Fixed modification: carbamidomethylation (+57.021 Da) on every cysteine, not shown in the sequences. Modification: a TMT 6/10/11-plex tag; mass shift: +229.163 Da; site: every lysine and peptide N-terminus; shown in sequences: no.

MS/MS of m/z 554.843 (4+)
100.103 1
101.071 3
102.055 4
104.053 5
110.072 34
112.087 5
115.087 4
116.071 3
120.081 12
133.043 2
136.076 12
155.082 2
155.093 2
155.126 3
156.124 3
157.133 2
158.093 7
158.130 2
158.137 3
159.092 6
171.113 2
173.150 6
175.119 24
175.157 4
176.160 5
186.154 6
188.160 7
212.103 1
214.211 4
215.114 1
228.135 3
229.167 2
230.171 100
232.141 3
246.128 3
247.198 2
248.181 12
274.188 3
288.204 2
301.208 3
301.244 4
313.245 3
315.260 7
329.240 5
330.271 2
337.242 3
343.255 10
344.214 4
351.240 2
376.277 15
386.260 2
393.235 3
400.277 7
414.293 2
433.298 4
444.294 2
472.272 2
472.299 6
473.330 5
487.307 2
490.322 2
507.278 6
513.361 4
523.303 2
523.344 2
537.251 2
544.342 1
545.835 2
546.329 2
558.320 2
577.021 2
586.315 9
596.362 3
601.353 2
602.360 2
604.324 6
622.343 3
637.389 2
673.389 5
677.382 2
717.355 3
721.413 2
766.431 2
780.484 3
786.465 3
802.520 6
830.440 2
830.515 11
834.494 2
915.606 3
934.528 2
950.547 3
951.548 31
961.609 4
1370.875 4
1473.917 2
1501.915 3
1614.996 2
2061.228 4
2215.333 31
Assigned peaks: 175.119: y1, 602.360: y5, 344.214: b1, 351.240: b2 2+, 1370.875: b6, 1501.915: b7, 1614.996: b8, 577.021: b9 3+, 158.093: y1-NH3, 1473.917: a7, 104.053: M immonium, 112.087: R-NH3 immonium, 230.171: cleaved tag
Possible identities: {"NKPTKNMINIISR": "90%"}
Formula: C89[13C]12H177N24[15N]3O25S
Calculated monoisotopic mass: 2215.3443 Da
Intensity explained: 28%
Bonds covered: 7 of 12
Protein: Arginine--tRNA ligase, cytoplasmic (RARS1, P54136)
Stretches of unproven order: P3-N6, I10-S12

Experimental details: Sample organism: Homo sapiens. Recorded for this sample: strain: iPSC line with NKX2-1 GFP and SFTPC tdTomato reporters; material: iPSC-derived alveolar epithelial type 2 cells; genotype: doxycycline-inducible KRAS G12D in AAVS1; extract: whole proteome; tmt mix: doxycycline vs vehicle. Digestion protease: trypsin. For these measurements the instrument was Q Exactive HF-X. Multiply charged fragments may be listed at their singly charged m/z, since the data were charge-deconvoluted.